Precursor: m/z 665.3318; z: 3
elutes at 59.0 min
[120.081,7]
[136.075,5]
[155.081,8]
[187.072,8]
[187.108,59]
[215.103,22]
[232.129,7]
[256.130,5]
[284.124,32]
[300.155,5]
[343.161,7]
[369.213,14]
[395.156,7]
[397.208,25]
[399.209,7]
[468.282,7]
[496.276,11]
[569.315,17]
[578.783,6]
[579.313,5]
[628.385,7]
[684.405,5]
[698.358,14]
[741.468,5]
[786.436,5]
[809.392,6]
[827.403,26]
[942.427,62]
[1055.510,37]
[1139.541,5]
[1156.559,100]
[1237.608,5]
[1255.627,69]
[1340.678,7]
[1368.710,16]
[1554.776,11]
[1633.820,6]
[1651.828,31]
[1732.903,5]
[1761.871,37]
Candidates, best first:
1. DVQPGEIVTIDEEGLHSR (near certain, 99%)
Modifications: none
Molecular formula: C84H136N24O32
Share of listed intensity explained: 88%
Interpreted peaks:
mz,ion
1156.56,y10
1255.63,y11
942.43,y8
187.11,a2
1055.51,y9
1761.87,y16-H2O
284.12,int PGE
1651.83,y15
827.40,y7
397.21,int PGEI
215.10,b2
569.32,y5
1368.71,y12
698.36,y6
496.28,int PGEIV
1554.78,y14
155.08,int PG
187.07,int GE
399.21,y3
343.16,b3
1633.82,y15-H2O
578.78,y10^2
809.39,y7-H2O
1237.61,y11-H2O
1139.54,y10-NH3
300.16,int GEI

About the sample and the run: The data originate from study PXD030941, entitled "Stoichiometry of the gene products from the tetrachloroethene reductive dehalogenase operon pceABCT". The proteins underwent trypsin digestion. Run on Orbitrap Exploris 480.